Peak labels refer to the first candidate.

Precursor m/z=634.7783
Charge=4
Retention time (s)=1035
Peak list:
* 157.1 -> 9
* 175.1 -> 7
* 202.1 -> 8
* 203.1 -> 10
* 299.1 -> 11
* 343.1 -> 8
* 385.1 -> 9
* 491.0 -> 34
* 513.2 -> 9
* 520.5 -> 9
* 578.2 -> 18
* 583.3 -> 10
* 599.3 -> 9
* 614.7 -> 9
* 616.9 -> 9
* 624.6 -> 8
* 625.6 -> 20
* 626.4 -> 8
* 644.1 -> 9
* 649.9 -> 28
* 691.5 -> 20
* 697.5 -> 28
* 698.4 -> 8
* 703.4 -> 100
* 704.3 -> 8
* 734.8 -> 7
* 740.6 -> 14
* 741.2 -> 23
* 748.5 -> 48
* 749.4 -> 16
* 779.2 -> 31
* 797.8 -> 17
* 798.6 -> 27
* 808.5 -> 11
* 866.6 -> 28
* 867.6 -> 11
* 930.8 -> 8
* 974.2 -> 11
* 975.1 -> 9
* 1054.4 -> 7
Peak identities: y1-H2O 157.1 | y1 175.1 | b3 202.1 | b4-H2O 299.1 | y8++ 491.0 | b11++ or y15+++ 578.2 | y17+++ 649.9 | y12++ 691.5 | y18+++ 703.4 | y19-H2O+++ 734.8 | y13++ 748.5 | y20+++ or b15++ 779.2 | y14++ 797.8 | y15++ or y7 866.6 | y16++ 930.8 | y17++ 974.2 | y18++ 1054.4
Proposed peptide: GGSDLC(cam)SQHVNGQTDNFGNC(cam)RGR
Match probability: 99%
Lower-ranked matches: -
Modified residues: carbamidomethylation on C6 and carbamidomethylation on C20
Chemical formula: C98H154N38O38S2
Mass error: +4.5 ppm
Share of listed intensity explained: 58%
Bonds covered: 9 of 22
Precursor neutral mass: 2535.084 Da

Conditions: Species of origin: Sus scrofa domesticus. Extracellular vesicles isolated by differential ultracentrifugation and 0.22 µm filtration; lysed in 8 M urea, trypsin digested; nano-LC C18 75 min gradient on UltiMate 3000 coupled to Orbitrap Fusion Lumos, positive mode, data-dependent acquisition. Digestion protease: trypsin. Dissociation method: HCD. Fragment masses are of low resolution, good to about 0.5 m/z.